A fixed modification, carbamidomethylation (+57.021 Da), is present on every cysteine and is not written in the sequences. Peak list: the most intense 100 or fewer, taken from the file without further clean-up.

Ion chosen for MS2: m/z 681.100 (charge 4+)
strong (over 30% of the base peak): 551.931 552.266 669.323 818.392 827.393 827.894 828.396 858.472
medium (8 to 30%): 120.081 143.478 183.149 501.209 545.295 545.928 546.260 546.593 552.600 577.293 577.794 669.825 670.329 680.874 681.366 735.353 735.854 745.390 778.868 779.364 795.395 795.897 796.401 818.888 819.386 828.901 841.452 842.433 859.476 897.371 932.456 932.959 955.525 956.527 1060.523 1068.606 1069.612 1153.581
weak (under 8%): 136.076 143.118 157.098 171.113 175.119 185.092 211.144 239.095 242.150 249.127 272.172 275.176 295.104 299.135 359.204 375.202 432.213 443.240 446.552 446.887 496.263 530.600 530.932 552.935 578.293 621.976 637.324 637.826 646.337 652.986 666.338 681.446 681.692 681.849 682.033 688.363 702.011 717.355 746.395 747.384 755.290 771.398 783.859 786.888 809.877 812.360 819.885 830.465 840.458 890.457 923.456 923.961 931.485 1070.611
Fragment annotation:
| m/z | ion |
|---|---|
| 120.081 | imm F |
| 143.118 | a2 |
| 157.098 | int PS-CO |
| 171.113 | b2 |
| 175.119 | y1 |
| 183.149 | int IP-CO |
| 185.092 | int PS |
| 211.144 | int IP |
| 242.150 | int LQ |
| 272.172 | y2 |
| 299.135 | int PSN |
| 359.204 | y3 |
| 375.202 | b4 |
| 496.263 | y4 |
| 501.209 | int PSNW[Oxidation] |
| 545.295 | y10-CH4SO(2+) |
| 551.931 | y14(3+) |
| 552.266 | y14(3+) iso1 |
| 552.600 | y14(3+) iso2 |
| 552.935 | y14(3+) iso3 |
| 577.293 | y10(2+) |
| 577.794 | y10(2+) iso1 |
| 578.293 | y10(2+) iso2 |
| 621.976 | y16(3+) |
| 669.323 | y11-H2O(2+) |
| 669.825 | y11-H2O(2+) iso1 |
| 670.329 | y11-H2O(2+) iso2 |
| 735.353 | y12(2+) |
| 735.854 | y12(2+) iso1 |
| 745.390 | b7 |
| 746.395 | b7 iso1 |
| 771.398 | y6 |
| 778.868 | y13(2+) |
| 779.364 | y13(2+) iso1 |
| 795.395 | y14-CH4SO(2+) |
| 795.897 | y14-CH4SO(2+) iso1 |
| 796.401 | y14-CH4SO(2+) iso2 |
| 818.392 | y14-H2O(2+) |
| 818.888 | y14-H2O(2+) iso1 |
| 819.386 | y14-H2O(2+) iso2 |
| 819.885 | y14-H2O(2+) iso3 |
| 827.393 | y14(2+) |
| 827.894 | y14(2+) iso1 |
| 828.396 | y14(2+) iso2 |
| 828.901 | y14(2+) iso3 |
| 840.458 | b8-H2O |
| 841.452 | b8-NH3 |
| 842.433 | y7 |
| 858.472 | b8 |
| 859.476 | b8 iso1 |
| 923.456 | y16-H2O(2+) |
| 923.961 | y16-H2O(2+) iso1 |
| 932.456 | y16(2+) |
| 932.959 | y16(2+) iso1 |
| 955.525 | b9 |
| 956.527 | b9 iso1 |
| 1068.606 | b10 |
| 1069.612 | b10 iso1 |
| 1070.611 | b10 iso2 |
| 1153.581 | y10 |
What it could be:
1) GLGFLQEIPIPSNW[Oxidation]PVDAM[Oxidation]KHSPR | 90%
Monoisotopic mass: 2720.3745 Da
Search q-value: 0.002
Taxon: Caenorhabditis elegans
Order taken from the database: G1-L2, G3-F4, L5-E7, N13-W14, P15-D17, M19-K20

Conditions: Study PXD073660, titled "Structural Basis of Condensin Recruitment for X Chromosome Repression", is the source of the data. organism=Caenorhabditis elegans. Digestion was done with trypsin. The spectra were recorded on Orbitrap Ascend.